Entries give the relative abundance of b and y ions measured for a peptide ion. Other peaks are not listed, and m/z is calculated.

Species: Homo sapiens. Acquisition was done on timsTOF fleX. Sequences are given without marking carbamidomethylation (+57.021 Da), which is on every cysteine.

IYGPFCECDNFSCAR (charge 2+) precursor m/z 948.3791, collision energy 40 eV
(738.328) 100 "b6+";
(867.371) 15 "b7+";
(869.357) 55 "y7+";
(1029.388) 39 "y8+";
(1158.430) 15 "y9+"

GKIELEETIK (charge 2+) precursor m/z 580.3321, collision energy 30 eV
(619.330) 22 "y5+";
(732.414) 25 "y6+";
(799.420) 17 "b7+";
(861.456) 28 "y7+";
(900.467) 16 "b8+";
(974.540) 100 "y8+";
(1013.551) 23 "b9+"

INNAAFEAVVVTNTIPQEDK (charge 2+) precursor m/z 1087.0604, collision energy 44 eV
(831.400) 94 "b8+";
(930.468) 100 "b9+";
(944.468) 85 "y8+";
(1029.536) 70 "b10+";
(1045.516) 89 "y9+";
(1128.605) 54 "b11+";
(1144.584) 48 "y10+"

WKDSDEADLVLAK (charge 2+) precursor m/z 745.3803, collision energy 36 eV
(430.208) 90 "b3+";
(632.267) 83 "b5+";
(858.493) 17 "y8+";
(947.374) 80 "b8+";
(973.520) 78 "y9+";
(1060.458) 82 "b9+";
(1060.552) 77 "y10+";
(1159.527) 63 "b10+";
(1175.579) 100 "y11+"